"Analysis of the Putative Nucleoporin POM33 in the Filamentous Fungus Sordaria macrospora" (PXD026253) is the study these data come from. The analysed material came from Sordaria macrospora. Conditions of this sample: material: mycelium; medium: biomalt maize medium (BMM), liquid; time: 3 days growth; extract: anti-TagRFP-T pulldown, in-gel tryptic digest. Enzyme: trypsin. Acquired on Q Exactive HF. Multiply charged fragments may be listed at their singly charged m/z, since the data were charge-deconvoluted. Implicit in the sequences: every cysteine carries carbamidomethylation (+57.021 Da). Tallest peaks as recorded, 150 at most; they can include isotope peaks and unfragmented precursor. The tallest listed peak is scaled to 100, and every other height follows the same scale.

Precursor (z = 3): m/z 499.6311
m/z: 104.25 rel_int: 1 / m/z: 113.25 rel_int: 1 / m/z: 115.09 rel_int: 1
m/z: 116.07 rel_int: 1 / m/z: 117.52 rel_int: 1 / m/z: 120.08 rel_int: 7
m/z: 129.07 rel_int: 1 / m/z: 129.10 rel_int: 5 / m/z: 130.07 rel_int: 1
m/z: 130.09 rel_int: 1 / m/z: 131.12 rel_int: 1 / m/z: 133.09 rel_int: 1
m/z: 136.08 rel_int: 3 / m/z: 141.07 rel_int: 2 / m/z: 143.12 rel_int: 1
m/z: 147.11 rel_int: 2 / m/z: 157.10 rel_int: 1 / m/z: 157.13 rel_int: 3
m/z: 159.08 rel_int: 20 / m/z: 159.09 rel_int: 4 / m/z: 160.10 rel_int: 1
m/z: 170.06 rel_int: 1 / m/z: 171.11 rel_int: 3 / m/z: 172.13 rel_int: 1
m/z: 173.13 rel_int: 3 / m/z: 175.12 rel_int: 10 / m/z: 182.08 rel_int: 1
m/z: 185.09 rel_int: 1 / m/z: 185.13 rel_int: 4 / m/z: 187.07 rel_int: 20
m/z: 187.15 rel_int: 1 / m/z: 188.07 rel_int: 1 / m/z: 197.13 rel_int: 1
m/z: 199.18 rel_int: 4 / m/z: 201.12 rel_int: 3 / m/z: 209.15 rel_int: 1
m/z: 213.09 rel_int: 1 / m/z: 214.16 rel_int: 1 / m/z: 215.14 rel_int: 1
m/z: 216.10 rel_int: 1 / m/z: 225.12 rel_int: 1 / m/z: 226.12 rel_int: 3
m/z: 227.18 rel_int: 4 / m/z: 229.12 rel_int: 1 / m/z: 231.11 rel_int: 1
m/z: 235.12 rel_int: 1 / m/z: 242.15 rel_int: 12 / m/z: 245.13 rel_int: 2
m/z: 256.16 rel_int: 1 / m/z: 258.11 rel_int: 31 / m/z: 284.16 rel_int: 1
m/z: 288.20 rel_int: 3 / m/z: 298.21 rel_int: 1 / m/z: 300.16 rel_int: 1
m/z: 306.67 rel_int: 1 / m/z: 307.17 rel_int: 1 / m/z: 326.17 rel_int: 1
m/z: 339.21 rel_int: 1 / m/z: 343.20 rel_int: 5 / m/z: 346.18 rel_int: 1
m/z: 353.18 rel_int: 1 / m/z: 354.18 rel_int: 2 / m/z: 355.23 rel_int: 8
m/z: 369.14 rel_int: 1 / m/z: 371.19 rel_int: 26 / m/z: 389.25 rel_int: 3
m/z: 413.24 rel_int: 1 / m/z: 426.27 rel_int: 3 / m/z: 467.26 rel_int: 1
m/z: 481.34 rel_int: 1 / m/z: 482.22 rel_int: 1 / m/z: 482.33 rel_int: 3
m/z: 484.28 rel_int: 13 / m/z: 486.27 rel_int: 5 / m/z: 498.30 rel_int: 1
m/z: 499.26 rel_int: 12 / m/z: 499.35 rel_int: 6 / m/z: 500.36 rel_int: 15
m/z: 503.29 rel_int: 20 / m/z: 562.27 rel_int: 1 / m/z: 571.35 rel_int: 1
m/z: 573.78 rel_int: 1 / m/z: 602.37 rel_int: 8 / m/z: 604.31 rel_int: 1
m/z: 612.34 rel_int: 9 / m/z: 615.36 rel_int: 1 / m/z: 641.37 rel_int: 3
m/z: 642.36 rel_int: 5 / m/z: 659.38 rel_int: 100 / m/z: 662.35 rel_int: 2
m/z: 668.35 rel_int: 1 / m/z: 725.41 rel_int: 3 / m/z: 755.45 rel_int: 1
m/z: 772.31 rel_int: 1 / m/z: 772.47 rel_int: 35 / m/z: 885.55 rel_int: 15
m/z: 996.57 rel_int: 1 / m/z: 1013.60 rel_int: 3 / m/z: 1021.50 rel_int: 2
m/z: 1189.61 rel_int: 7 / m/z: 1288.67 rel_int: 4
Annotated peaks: 175.12 -> y1 +R, 288.20 -> y2 +I, 389.25 -> y3 +T, 503.29 -> y4 +N, 602.37 -> y5 +V, 659.38 -> y6 +G, 772.47 -> y7 +L, 885.55 -> y8 +I, 1013.60 -> y9 +Q, 187.07 -> b2 +DA, 258.11 -> b3 +A, 371.19 -> b4 +I, 484.28 -> b5 +L, 612.34 -> b6 +Q, 725.41 -> b7 +I, 486.27 -> y4-17, 641.37 -> y6-18, 642.36 -> y6-17, 353.18 -> b4-18, 159.08 -> a2, 343.20 -> a4, 129.10 -> internal-GV-28, 143.12 -> internal-LG-28, 157.10 -> internal-GV, 157.13 -> internal-AI-28, 171.11 -> internal-LG, 185.13 -> internal-AI, 187.15 -> internal-TI-28, 197.13 -> internal-TI-18, 199.18 -> internal-IL-28, 214.16 -> internal-LQ-28, 215.14 -> internal-TI, 216.10 -> internal-NT, 227.18 -> internal-IL, 242.15 -> internal-LQ, 256.16 -> internal-AAI, 298.21 -> internal-AIL, 355.23 -> internal-ILQ, 426.27 -> internal-AILQ, 188.07 -> b2 isotope
What it could be:
- DAAILQILGVNTIR | 0.99
Elemental formula: C66H117N19O20 | Calculated mass: 1495.8722 Da | Precursor mass error: -0.5 ppm | Species: Sordaria macrospora